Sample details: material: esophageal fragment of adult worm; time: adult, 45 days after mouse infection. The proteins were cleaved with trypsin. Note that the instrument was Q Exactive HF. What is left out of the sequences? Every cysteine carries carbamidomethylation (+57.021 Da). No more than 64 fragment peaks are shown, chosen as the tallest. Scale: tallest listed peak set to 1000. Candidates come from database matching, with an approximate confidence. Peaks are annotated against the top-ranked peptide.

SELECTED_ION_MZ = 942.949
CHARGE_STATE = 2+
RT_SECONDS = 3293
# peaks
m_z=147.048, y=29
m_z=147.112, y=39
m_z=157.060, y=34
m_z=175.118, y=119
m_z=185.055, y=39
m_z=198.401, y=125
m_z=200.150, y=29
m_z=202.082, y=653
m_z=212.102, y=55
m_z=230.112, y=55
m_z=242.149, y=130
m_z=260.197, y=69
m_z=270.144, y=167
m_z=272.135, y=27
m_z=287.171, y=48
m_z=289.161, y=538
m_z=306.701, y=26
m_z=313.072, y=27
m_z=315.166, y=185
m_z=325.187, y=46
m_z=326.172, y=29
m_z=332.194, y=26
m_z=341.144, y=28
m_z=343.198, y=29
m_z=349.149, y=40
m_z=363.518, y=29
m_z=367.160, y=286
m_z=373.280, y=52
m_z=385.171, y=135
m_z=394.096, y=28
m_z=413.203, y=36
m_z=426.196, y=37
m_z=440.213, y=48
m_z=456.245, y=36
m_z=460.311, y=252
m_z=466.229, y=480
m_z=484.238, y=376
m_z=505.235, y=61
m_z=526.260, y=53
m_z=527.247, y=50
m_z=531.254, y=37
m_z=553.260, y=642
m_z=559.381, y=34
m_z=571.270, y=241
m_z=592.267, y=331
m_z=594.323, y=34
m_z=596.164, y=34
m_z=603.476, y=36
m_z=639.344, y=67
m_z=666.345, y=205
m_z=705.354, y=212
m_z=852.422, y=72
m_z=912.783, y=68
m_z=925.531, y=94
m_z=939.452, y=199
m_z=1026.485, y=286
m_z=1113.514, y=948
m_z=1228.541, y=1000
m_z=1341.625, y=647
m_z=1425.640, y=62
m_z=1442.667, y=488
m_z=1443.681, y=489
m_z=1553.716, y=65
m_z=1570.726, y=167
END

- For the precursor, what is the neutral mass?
  Using (m/z − 1.00728) × 2, the mass is 1883.883 Da.

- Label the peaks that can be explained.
  175.12,y1 +R
289.16,y2 +N
505.24,y4 +TD
592.27,y5 +S
705.35,y6 +L
852.42,y7 +F
939.45,y8 +S
1026.49,y9 +S
1113.51,y10 +S
1228.54,y11 +D
1341.63,y12 +L
1442.67,y13 +T
1570.73,y14 +Q
202.08,b2 +SN
315.17,b3 +I
272.14,y2-NH3
1425.64,y13-NH3
1553.72,y14-NH3
185.06,b2-NH3
426.20,b4-NH3
526.26,b5-H2O
527.25,b5-NH3
639.34,b6-H2O
287.17,a3
212.10,int. QT-H2O
230.11,int. QT
242.15,int. IQ
325.19,int. IQT-H2O
343.20,int. IQT
1443.68,y13 M+1

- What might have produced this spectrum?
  {"SNIQTLDSSSFLSTDNR": "99%"}

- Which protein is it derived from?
  Rgpr-related (A0A3Q0KKE7), residues 1013 to 1029.

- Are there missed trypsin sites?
  None present.

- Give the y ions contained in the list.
  y1, y2, y4, y5, y6, y7, y8, y9, y10, y11, y12, y13 and y14.

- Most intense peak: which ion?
  m/z 1228.541 is labelled y11, which refers to the last 11 residues (DSSSFLSTDNR), charge 1+.